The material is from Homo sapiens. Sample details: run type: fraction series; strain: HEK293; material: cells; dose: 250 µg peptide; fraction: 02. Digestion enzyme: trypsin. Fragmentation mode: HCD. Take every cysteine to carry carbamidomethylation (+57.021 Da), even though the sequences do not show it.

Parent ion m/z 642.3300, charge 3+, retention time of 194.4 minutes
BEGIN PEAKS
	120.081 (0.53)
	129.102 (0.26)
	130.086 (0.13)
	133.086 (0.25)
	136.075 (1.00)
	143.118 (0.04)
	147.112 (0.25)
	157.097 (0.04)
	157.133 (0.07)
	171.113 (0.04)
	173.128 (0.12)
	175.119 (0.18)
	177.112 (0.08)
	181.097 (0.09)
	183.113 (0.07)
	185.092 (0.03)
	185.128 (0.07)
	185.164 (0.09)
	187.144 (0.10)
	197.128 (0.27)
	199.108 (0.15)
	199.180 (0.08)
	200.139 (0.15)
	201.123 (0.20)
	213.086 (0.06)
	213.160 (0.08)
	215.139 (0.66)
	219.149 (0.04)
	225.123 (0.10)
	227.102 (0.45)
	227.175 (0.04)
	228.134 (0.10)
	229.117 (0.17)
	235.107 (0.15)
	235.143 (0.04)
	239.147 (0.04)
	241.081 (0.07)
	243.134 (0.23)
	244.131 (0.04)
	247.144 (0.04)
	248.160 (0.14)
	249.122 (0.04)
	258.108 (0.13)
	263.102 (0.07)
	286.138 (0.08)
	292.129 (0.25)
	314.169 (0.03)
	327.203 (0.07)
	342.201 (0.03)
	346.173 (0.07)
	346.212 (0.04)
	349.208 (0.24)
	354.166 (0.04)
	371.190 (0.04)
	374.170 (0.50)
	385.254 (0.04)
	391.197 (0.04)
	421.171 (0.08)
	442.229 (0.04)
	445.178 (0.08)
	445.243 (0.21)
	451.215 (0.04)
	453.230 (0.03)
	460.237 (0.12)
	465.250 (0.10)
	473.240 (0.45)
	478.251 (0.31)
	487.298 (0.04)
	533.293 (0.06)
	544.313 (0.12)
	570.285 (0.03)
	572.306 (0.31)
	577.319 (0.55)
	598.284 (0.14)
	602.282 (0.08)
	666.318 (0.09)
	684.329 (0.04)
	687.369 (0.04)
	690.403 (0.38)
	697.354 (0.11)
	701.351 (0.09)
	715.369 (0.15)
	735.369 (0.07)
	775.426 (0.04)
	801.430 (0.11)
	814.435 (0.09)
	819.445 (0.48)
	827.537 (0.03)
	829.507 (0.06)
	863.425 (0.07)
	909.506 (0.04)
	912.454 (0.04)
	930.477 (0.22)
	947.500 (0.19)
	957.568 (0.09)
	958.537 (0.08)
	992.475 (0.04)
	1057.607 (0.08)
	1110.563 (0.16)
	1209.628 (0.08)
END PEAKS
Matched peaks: 147.112 y1 +K | 248.160 y2 +T | 349.208 y3 +T | 478.251 y4 +E | 577.319 y5 +V | 690.403 y6 +I | 819.445 y7 +E | 947.500 y8 +Q | 1110.563 y9 +Y | 1209.628 y10 +V | 243.134 b2 +EL | 715.369 b6 | 814.435 b7 +V | 129.102 y1-H2O | 130.086 y1-NH3 | 460.237 y4-H2O | 801.430 y7-H2O | 930.477 y8-NH3 | 465.250 y8-H2O 2+ | 225.123 b2-H2O | 451.215 b4-H2O | 598.284 b5-H2O | 697.354 b6-H2O | 215.139 a2 | 687.369 a6 | 185.164 int IV-CO | 199.108 int PE-CO | 201.123 int VE-CO | 213.160 int IV | 219.149 int FV-CO | 227.102 int PE | 229.117 int VE | 247.144 int FV | 258.108 int QE | 292.129 int YQ | 342.201 int EIV | 346.212 int FVV | 371.190 int QEI | 374.170 int PEF | 391.197 int VYQ | 421.171 int YQE | 473.240 int PEFV | 572.306 int PEFVV | 735.369 int PEFVVY | 120.081 Imm-F | 136.075 Imm-Y
Best match: ELPEFVVYQEIVETTK picked at isotope +1 (probable, 90%)
Modifications: none | Molecular formula: C89H138N18O29 | Bonds covered: 11 of 15 | From protein: Probable ATP-dependent RNA helicase DHX37 (DHX37, Q8IY37) | Residues whose order the peaks leave open: E1-L2, P3-V6